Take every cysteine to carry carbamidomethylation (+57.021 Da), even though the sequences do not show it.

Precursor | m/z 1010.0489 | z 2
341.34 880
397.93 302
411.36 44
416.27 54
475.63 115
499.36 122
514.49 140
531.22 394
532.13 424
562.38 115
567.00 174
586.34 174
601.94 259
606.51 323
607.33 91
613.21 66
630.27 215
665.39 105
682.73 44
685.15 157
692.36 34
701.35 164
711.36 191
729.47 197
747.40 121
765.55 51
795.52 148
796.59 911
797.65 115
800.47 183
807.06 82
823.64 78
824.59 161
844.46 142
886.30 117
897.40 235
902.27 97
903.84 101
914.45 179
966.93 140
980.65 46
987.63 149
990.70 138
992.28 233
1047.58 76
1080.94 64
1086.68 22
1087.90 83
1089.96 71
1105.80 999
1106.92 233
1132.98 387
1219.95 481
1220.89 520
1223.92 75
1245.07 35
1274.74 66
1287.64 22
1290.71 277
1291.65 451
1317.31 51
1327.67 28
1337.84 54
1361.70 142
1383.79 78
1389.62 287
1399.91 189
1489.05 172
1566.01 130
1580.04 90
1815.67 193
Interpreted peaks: 341.34 -> y3 | 416.27 -> b3 | 531.22 -> b4 | 613.21 -> b5-NH3 | 630.27 -> b5 | 665.39 -> y6-NH3 | 701.35 -> a6 | 711.36 -> b6-H2O | 729.47 -> b6 | 796.59 -> y7 | 797.65 -> y7 iso1 | 800.47 -> b7 | 897.40 -> b8-NH3 | 914.45 -> b8 | 1105.80 -> y10 | 1106.92 -> y10 iso1 | 1219.95 -> y11 | 1223.92 -> b11 | 1290.71 -> y12 | 1337.84 -> b12 | 1389.62 -> y13 | 1489.05 -> y14 | 1566.01 -> b14
Peptide call: [+26.0157]-ELFDVVANPLVNDLIHGK [0.85] / another sequence or form [0.15]
Modified residues: an acetaldehyde adduct on the N-terminus
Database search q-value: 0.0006
Source protein: Kinesin-like protein KIF23 (KIF23, Q02241)
Residues: 87-104

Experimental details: Origin (species): Homo sapiens. CHAPS lysis, anti-NRBP1/2 or IgG immunoprecipitation on Protein G Dynabeads, 4–12% Bis-Tris gel, in-gel trypsin digestion; nanoLC C18 on LTQ Orbitrap XL (TOP5) or Orbitrap Elite (TOP25), data-dependent acquisition. Conditions of this sample: strain: MCF-7; material: cells; extract: immunoprecipitate, in-gel trypsin digest. The proteins underwent trypsin digestion. Fragment tolerance: 0.5 m/z.